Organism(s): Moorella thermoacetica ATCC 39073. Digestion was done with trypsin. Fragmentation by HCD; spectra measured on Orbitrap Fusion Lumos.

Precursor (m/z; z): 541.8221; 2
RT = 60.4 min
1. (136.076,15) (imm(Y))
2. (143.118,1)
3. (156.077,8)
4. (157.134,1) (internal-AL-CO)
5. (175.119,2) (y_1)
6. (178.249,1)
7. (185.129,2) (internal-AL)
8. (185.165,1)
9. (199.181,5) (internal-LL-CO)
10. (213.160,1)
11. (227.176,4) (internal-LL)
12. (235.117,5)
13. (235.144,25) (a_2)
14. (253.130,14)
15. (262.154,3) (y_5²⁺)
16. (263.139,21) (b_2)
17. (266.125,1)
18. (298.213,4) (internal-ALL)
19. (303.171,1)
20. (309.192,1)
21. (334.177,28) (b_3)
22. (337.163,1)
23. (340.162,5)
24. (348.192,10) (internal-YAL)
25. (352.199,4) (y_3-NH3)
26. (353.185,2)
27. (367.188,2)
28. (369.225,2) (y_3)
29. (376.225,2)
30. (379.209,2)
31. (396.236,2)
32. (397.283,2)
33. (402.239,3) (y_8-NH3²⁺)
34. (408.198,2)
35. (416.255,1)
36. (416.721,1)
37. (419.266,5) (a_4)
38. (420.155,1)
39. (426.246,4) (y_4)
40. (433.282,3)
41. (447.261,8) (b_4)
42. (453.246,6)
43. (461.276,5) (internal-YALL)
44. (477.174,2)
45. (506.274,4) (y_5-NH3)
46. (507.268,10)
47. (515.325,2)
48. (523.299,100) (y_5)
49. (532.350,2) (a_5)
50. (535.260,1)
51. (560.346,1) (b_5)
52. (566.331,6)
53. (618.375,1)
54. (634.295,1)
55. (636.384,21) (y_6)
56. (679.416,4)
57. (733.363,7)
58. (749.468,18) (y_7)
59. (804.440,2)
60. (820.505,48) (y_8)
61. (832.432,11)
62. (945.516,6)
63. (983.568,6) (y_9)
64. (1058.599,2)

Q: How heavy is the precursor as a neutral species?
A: 1081.630 Da, obtained as 2 × (m/z − 1.00728).

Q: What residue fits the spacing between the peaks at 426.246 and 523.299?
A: Spacing 97.053 -> proline (P), residue mass 97.053.

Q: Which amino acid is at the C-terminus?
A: Residue: arginine (R).

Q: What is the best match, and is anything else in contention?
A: VYALLPGPPR (near certain, 99%)

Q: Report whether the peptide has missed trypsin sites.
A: The peptide contains none.

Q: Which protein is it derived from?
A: Putative competence-damage inducible protein (cinA, Q2RKI6), residues 145 to 154; the same sequence is also encoded elsewhere (other genes: 2).

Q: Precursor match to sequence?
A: Using the theoretical m/z of 541.8215, one obtains an error of +1.1 ppm.